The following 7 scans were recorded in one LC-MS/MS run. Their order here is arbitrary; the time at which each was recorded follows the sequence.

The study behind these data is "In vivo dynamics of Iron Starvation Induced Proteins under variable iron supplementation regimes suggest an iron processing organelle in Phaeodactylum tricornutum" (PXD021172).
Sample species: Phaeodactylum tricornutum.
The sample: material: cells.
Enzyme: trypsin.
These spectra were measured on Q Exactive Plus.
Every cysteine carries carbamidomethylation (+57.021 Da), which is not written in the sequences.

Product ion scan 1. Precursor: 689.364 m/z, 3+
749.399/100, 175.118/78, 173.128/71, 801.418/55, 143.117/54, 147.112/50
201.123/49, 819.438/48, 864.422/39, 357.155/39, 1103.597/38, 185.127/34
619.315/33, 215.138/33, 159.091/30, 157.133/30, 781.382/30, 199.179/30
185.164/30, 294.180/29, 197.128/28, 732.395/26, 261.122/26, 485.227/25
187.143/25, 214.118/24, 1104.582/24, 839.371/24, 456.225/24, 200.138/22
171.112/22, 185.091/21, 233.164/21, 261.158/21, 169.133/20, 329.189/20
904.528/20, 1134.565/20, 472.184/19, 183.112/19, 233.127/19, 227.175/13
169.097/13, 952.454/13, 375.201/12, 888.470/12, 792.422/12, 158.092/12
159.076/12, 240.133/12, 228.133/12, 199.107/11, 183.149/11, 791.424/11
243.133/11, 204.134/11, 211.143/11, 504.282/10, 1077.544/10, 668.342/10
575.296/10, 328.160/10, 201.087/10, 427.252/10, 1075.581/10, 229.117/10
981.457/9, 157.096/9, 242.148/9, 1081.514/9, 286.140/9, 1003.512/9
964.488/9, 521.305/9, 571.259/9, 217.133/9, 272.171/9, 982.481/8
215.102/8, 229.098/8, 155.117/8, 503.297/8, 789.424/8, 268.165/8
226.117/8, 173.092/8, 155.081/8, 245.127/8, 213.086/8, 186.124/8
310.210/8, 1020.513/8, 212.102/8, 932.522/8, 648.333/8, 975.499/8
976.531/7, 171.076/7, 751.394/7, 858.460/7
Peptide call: FRDTVLSLGGGVDPMQVFK (confidence 0.99)
Peak labels: 749.399 = y6, 801.418 = b7-H2O, 147.112 = y1, 819.438 = b7, 864.422 = y7, 357.155 = int. PMQ, 1103.597 = b11, 619.315 = b5, 294.180 = y2, 197.128 = y3++, 732.395 = b6, 214.118 = int. GGV, 456.225 = int. PMQV, 261.158 = y4++, 904.528 = a8, 1134.565 = y11, 472.184 = int. DPMQ, 375.201 = y6++, 228.133 = int. LGG, 504.282 = y4-NH3, 1077.544 = y10, 1075.581 = a11, 521.305 = y4, 503.297 = y4-H2O, 1020.513 = y9, 932.522 = b8
RT: 66.8 min

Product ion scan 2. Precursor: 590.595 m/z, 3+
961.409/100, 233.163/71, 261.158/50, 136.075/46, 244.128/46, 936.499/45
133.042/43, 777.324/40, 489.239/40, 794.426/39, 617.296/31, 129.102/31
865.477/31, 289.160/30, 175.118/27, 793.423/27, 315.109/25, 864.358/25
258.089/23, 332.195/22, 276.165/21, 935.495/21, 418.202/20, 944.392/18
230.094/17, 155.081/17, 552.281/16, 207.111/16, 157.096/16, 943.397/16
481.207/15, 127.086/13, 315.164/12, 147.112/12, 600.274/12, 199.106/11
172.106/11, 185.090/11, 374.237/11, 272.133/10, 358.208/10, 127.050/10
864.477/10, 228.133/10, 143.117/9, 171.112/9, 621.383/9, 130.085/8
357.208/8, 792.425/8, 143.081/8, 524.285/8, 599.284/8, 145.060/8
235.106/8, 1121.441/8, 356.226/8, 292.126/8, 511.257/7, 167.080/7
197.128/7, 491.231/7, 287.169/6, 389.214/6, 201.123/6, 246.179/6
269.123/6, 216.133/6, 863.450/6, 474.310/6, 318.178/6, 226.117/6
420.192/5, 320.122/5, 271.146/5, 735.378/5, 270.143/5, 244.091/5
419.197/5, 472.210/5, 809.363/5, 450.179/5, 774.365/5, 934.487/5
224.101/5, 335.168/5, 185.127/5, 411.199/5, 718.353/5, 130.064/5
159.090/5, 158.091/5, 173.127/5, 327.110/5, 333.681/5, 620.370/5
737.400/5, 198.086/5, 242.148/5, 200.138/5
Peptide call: FLAYGPCPSCQAENR (confidence 0.99)
Peak labels: 961.409 = y8, 233.163 = a2, 261.158 = b2, 136.075 = immonium Y, 133.042 = immonium C(cam), 777.324 = y6, 489.239 = y4, 617.296 = y5, 289.160 = y2, 175.118 = y1, 315.109 = int. GPC, 864.358 = y7, 258.089 = int. PC, 332.195 = b3, 418.202 = y3, 944.392 = y8-NH3, 230.094 = int. PC-CO, 155.081 = int. GP, 552.281 = b5, 207.111 = int. AY-CO, 157.096 = int. PS-CO, 943.397 = y8-H2O, 481.207 = y8++, 127.086 = int. GP-CO, 600.274 = y5-NH3, 185.090 = int. PS, 272.133 = y2-NH3, 524.285 = a5, 599.284 = y5-H2O, 235.106 = int. AY, 1121.441 = y9, 292.126 = int. AYG, 167.080 = int. PS-H2O, 244.091 = int. EN, 472.210 = y4-NH3, 809.363 = b7, 185.127 = int. LA, 158.091 = y1-NH3
Probable second peptide in the scan: SGVAAGDFVQVK, 2+, precursor 589.31. Ions: 145.060 = b2, 147.112 = y1, 244.128 = b3, 246.179 = y2, 315.164 = b4, 374.237 = y3, 620.370 = y5, 792.425 = y7
RT: 37.3 min

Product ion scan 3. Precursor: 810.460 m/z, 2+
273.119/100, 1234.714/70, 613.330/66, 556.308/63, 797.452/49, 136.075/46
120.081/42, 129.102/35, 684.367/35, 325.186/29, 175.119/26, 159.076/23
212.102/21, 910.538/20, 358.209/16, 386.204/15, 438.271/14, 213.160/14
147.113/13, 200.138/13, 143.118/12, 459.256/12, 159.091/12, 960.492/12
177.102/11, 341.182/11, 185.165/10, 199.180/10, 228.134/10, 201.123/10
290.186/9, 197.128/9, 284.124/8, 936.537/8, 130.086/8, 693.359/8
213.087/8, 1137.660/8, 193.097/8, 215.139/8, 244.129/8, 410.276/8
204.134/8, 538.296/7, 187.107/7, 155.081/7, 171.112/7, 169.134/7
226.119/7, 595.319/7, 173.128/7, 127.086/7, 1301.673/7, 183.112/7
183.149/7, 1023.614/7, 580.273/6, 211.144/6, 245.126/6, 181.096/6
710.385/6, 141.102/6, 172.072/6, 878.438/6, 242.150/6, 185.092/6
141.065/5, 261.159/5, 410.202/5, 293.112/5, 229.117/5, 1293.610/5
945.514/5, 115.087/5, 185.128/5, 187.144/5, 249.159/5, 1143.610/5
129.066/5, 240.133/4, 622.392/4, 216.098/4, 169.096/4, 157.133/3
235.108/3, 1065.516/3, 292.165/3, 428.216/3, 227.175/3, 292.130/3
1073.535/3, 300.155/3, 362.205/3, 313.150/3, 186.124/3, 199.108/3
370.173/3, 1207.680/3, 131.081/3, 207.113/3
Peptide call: TGNLPNLILAGPPGTGK (confidence 0.99)
Peak labels: 273.119 = b3, 1234.714 = y13, 613.330 = y7, 556.308 = y6, 797.452 = y9, 129.102 = y1-H2O, 684.367 = y8, 325.186 = int. NLP, 159.076 = b2, 212.102 = int. PN, 910.538 = y10, 358.209 = a4, 386.204 = b4, 438.271 = int. LPNL, 147.113 = y1, 200.138 = int. NL-CO, 459.256 = y5, 199.180 = int. LI-CO, 228.134 = int. NL, 130.086 = y1-NH3, 693.359 = b7-NH3, 1137.660 = y12, 204.134 = y2, 538.296 = y6-H2O, 187.107 = y2-NH3, 155.081 = int. GP, 226.119 = int. AGP, 595.319 = y7-H2O, 127.086 = int. GP-CO, 183.149 = int. LP-CO, 1023.614 = y11, 580.273 = b6-NH3, 211.144 = int. LP, 245.126 = a3, 710.385 = b7, 172.072 = int. GN, 242.150 = int. LAG, 141.065 = b2-H2O, 410.202 = int. PPGTG, 185.128 = int. LA, 129.066 = int. AG, 622.392 = int. PNLILA, 216.098 = int. GTG, 157.133 = int. LA-CO, 227.175 = int. LI, 362.205 = y4, 313.150 = int. PGTG, 186.124 = y2-H2O, 131.081 = a2
RT: 57.0 min

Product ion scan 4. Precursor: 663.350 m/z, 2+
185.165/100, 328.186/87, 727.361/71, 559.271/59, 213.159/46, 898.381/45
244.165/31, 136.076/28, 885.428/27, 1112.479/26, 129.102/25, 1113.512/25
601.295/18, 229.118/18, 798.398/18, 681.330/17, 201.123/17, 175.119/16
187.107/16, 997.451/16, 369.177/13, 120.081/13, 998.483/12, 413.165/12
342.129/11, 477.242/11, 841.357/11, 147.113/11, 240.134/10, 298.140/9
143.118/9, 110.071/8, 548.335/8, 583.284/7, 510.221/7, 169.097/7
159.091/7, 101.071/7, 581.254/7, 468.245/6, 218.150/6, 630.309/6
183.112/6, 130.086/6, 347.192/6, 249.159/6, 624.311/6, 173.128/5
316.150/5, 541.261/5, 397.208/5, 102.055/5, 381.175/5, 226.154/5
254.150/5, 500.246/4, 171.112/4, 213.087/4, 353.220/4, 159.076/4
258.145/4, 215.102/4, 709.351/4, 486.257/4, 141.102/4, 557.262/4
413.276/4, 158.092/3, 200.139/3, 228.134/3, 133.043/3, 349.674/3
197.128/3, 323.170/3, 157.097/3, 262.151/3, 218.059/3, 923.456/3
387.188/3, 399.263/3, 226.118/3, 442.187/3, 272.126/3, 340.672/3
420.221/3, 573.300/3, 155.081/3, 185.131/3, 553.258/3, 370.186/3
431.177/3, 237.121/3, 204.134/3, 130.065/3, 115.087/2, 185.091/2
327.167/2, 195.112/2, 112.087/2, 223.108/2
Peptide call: VLDLSAPAPDEAK (confidence 0.99)
Peak labels: 185.165 = a2, 328.186 = b3, 727.361 = y7, 559.271 = y5, 213.159 = b2, 885.428 = y9, 129.102 = y1-H2O, 229.118 = int. LD, 798.398 = y8, 201.123 = y2-NH3, 413.165 = int. APDE, 342.129 = int. PDE, 147.113 = y1, 240.134 = int. APA, 298.140 = int. DLS-H2O, 510.221 = int. PAPDE, 169.097 = int. AP, 581.254 = int. PAPDEA, 218.150 = y2, 630.309 = y6, 130.086 = y1-NH3, 347.192 = y3, 316.150 = int. DLS, 541.261 = y5-H2O, 102.055 = immonium E, 381.175 = int. PAPD, 213.087 = int. PD, 159.076 = int. SA, 709.351 = y7-H2O, 141.102 = int. AP-CO, 200.139 = y2-H2O, 387.188 = int. DLSA, 185.091 = int. PD-CO, 327.167 = int. SAPA
RT: 40.1 min

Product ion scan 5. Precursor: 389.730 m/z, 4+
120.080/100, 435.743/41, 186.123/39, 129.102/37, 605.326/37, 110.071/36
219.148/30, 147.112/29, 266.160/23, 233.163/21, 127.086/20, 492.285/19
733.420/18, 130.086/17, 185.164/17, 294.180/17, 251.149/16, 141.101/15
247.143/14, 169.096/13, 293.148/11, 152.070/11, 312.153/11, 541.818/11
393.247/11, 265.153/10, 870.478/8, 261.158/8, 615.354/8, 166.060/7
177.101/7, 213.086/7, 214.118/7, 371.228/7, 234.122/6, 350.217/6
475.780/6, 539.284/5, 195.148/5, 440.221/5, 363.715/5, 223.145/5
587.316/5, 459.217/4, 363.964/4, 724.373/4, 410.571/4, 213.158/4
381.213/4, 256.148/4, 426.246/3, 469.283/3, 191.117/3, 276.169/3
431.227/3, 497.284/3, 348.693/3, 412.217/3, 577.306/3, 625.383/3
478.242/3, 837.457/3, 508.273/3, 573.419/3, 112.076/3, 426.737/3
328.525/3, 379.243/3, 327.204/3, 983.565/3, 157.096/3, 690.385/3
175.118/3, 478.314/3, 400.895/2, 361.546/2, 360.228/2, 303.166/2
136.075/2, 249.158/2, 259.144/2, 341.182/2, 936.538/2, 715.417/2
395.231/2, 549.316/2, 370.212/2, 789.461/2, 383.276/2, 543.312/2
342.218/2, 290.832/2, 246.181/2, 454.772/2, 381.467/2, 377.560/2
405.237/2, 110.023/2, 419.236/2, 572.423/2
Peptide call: NVLFVIHKPDVFK (confidence 0.99)
Peak labels: 120.080 = immonium F, 435.743 = y7++, 186.123 = a2, 129.102 = y1-H2O, 605.326 = y5, 110.071 = immonium H, 219.148 = int. FV-CO, 147.112 = y1, 266.160 = int. HK, 233.163 = int. LF-CO, 492.285 = y8++, 733.420 = y6, 130.086 = y1-NH3, 185.164 = int. VL-CO, 294.180 = y2, 251.149 = int. IH, 247.143 = int. FV, 312.153 = int. PDV, 541.818 = y9++, 393.247 = y3, 870.478 = y7, 261.158 = int. LF, 615.354 = y10++, 213.086 = int. PD, 214.118 = b2, 350.217 = b9+++, 587.316 = y5-H2O, 410.571 = y10+++, 213.158 = int. VL, 276.169 = y2-H2O, 497.284 = int. FVIH, 478.242 = int. HKPD, 508.273 = y4, 426.737 = y7-H2O++, 328.525 = y8+++, 379.243 = int. IHK, 327.204 = b3, 983.565 = y8, 478.314 = int. VIHK, 361.546 = y9+++, 360.228 = int. VLF, 303.166 = y5++, 341.182 = int. KPD, 715.417 = y6-H2O, 290.832 = y7+++
RT: 45.6 min

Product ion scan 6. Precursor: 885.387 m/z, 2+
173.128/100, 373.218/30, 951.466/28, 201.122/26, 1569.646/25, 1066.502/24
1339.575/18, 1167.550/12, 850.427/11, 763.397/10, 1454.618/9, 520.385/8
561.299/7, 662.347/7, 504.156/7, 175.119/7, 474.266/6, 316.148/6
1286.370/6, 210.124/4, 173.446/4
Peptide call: TVDDGDTDTSTTSTPTR (confidence 0.99)
Peak labels: 173.128 = a2, 373.218 = y3, 951.466 = y9, 201.122 = b2, 1569.646 = y15, 1066.502 = y10, 1339.575 = y13, 1167.550 = y11, 850.427 = y8, 763.397 = y7, 1454.618 = y14, 561.299 = y5, 662.347 = y6, 175.119 = y1, 474.266 = y4, 316.148 = b3
RT: 16.8 min

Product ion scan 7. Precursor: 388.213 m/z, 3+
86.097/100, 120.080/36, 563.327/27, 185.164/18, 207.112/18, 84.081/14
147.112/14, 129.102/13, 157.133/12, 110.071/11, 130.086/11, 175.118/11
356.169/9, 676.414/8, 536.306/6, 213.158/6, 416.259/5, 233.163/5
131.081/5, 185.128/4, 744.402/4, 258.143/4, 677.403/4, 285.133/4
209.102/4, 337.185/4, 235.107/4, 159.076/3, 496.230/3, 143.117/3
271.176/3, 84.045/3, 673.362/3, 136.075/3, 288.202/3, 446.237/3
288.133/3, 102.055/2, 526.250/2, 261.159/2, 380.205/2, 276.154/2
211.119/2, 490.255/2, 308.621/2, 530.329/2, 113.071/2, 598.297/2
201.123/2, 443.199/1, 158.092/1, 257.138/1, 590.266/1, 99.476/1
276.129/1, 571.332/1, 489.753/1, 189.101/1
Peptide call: LASFAHFLEK (confidence 0.99)
Peak labels: 86.097 = immonium L/I, 120.080 = immonium F, 207.112 = int. SF-CO, 84.081 = immonium K-NH3, 147.112 = y1, 129.102 = y1-H2O, 157.133 = a2, 110.071 = immonium H, 130.086 = y1-NH3, 356.169 = int. FAH, 536.306 = y4, 233.163 = int. FL-CO, 131.081 = int. AS-CO, 185.128 = b2, 744.402 = y6, 258.143 = y2-H2O, 285.133 = int. HF, 209.102 = int. AH, 337.185 = y5++, 235.107 = int. SF, 159.076 = int. AS, 84.045 = immonium E-H2O, 673.362 = y5, 446.237 = y7++, 102.055 = immonium E, 261.159 = int. FL, 276.154 = y2, 443.199 = int. SFAH, 257.138 = int. HF-CO, 489.753 = y8++
RT: 44.1 min